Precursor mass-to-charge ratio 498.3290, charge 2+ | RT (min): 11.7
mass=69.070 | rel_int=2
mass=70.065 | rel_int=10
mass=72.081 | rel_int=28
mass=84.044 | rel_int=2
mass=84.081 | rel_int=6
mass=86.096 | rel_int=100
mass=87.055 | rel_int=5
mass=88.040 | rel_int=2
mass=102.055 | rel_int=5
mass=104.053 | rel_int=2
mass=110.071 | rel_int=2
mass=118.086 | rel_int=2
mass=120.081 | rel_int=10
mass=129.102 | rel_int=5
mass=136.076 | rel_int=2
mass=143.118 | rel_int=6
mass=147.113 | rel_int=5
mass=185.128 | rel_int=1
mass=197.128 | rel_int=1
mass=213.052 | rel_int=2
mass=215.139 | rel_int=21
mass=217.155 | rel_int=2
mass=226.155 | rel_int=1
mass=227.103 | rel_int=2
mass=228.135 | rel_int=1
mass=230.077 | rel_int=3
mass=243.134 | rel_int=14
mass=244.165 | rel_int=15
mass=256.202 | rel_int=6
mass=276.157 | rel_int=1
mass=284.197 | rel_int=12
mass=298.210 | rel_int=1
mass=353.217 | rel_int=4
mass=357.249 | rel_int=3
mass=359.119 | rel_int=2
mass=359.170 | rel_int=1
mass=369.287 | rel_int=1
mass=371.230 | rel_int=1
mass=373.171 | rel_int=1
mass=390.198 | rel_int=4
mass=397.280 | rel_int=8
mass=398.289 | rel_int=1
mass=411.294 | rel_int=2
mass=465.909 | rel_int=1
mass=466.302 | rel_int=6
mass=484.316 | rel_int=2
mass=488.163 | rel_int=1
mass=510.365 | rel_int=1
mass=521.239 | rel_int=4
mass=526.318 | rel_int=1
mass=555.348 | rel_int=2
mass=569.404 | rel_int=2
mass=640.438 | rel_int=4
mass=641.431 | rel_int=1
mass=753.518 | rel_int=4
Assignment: IELAVLLPK (near certain)
PTMs: none
Chemical formula: C48H86N10O12
Share of listed intensity explained: 74%
Bond coverage: 7 of 8
Measured neutral mass: 994.643 Da
Residues whose order the peaks leave open: I1-E2
Interpreted peaks:
147.113: y1
244.165: y2
357.249: y3
569.404: y5
640.438: y6
753.518: y7
243.134: b2
526.318: b5
129.102: y1-H2O
226.155: y2-H2O
215.139: a2
185.128: int. LA
284.197: int. LAV
397.280: int. LAVL
70.065: immonium P
72.081: immonium V
84.044: immonium E-H2O
84.081: immonium K-NH3
86.096: immonium L/I
102.055: immonium E

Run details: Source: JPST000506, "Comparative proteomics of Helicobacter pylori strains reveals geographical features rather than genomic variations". Conditions of this sample: organism: Helicobacter pylori. The proteins were cleaved with trypsin.